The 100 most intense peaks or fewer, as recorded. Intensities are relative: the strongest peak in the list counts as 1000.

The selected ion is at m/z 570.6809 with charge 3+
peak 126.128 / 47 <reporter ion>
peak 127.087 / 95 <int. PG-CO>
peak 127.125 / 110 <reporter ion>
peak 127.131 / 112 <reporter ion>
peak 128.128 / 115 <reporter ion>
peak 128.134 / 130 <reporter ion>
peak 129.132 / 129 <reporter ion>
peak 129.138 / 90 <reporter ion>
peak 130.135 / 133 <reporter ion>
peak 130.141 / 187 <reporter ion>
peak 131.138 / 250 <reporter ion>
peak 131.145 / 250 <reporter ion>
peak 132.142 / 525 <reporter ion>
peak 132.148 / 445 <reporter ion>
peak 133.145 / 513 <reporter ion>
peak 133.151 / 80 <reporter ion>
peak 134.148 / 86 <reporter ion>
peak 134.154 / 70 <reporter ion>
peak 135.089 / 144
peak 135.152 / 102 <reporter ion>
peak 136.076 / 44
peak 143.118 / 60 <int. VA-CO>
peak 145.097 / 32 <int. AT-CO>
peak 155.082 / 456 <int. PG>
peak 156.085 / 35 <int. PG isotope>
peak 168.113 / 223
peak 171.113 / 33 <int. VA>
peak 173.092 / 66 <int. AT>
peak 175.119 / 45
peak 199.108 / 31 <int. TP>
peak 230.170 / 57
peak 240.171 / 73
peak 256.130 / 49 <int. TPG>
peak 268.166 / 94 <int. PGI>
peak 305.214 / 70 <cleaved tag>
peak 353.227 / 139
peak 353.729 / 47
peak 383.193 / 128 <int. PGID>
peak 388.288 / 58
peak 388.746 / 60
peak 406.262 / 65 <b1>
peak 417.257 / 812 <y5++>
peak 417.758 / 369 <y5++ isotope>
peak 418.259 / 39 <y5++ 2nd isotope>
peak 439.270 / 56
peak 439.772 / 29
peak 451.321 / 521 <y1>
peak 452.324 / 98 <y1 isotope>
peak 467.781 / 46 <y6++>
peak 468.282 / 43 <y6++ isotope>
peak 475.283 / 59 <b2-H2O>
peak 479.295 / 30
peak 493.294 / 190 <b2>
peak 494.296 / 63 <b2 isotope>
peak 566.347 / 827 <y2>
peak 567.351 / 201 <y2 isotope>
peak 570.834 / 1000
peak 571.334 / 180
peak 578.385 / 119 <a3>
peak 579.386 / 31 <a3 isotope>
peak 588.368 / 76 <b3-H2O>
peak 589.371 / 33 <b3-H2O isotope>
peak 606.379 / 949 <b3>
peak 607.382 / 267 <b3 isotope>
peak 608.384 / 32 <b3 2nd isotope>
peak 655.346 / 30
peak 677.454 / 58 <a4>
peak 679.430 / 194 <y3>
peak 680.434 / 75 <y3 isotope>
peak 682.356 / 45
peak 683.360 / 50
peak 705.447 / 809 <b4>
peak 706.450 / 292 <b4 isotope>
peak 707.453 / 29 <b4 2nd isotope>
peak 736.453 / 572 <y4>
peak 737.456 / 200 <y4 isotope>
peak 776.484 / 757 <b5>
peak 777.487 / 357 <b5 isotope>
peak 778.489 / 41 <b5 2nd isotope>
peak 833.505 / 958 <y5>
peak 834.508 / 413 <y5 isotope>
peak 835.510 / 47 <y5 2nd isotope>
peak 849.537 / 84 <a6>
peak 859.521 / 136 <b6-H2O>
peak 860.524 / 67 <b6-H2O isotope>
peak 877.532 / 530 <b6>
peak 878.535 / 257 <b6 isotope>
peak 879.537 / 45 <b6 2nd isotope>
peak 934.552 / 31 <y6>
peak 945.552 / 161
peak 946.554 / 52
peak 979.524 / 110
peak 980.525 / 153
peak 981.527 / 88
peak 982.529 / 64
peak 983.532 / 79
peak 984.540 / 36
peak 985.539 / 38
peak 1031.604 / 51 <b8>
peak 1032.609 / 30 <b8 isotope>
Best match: [TMTpro]-TSLVATPGIDK[TMTpro]
Assignment confidence: near certain
Molecular formula: C64[13C]14H134N14[15N]4O23
Theoretical neutral mass: 1709.0220 Da
Mass error: -0.7 ppm
Share of listed intensity explained: 83%
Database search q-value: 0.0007
Source protein: Protein HID1 (Hid1, Q8R1F6)
Position in protein: 615-625
Taxon: Mus musculus
Observed mass: 1709.021 Da

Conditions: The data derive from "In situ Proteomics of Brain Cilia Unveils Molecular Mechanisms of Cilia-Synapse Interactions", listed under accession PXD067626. Biological source: Mus musculus. Streptavidin bead enrichment of biotinylated proteins, on-bead trypsin digestion, TMTpro labelling, pooling, high-pH reversed-phase fractionation (6 or 12 fractions); nanoLC on Accucore C18 with FAIMS on Orbitrap Exploris 480 or Ascend, HCD MS2. Sample conditions: extract: streptavidin-enriched biotinylated proteins; fraction: fraction 7. Proteolytic enzyme: trypsin. The technique used to fragment the peptides was HCD.